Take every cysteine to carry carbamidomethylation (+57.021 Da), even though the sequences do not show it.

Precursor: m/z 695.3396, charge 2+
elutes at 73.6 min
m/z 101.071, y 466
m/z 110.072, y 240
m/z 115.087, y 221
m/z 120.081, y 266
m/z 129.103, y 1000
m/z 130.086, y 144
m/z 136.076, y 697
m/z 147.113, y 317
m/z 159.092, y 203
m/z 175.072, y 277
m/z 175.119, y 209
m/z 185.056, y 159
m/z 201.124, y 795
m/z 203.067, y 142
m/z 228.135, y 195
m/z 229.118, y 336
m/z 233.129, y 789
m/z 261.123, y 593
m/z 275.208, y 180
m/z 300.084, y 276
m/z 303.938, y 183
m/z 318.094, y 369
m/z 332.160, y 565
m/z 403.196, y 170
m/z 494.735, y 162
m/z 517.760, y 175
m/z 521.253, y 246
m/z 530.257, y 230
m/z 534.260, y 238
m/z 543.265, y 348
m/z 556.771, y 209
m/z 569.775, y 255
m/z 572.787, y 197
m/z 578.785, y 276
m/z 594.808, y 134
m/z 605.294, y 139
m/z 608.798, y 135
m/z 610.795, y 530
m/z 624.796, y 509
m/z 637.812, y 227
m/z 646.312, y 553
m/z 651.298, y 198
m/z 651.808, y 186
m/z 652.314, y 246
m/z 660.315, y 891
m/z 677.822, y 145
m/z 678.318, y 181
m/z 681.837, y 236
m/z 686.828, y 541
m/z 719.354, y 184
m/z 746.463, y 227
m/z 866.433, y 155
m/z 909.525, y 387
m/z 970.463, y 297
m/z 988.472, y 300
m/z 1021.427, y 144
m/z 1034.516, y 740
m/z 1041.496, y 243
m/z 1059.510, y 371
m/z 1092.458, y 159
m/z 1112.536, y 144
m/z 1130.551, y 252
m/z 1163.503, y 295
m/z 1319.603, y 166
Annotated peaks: 147.113 is y1; 275.208 is y2; 746.463 is y6; 909.525 is y7; 203.067 is b2; 318.094 is b3; 129.103 is y1-H2O; 130.086 is y1-NH3; 185.056 is b2-H2O; 300.084 is b3-H2O; 175.072 is a2; 686.828 is parent-NH3^2; 136.076 is immonium Y
Match: DSDYYNMLLKK - 0.99
Precursor error: +0.0 ppm; Intensity explained: 24%; Backbone bonds with an ion: 6 of 10; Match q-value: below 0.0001; Source protein: AP-2 complex subunit beta (Ap2b1, Q9DBG3); Protein's organism: Mus musculus; Order not shown by the fragments: D1-S2, N6-L9

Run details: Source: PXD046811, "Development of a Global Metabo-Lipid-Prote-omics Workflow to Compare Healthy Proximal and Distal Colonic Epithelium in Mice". The specimen is from Mus musculus. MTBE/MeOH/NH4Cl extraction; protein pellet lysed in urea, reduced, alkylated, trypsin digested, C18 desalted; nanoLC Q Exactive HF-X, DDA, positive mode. Experimental condition: genotype: wild type; health: healthy. The proteins underwent trypsin digestion. Spectra from Q Exactive HF-X, fragmentation method HCD.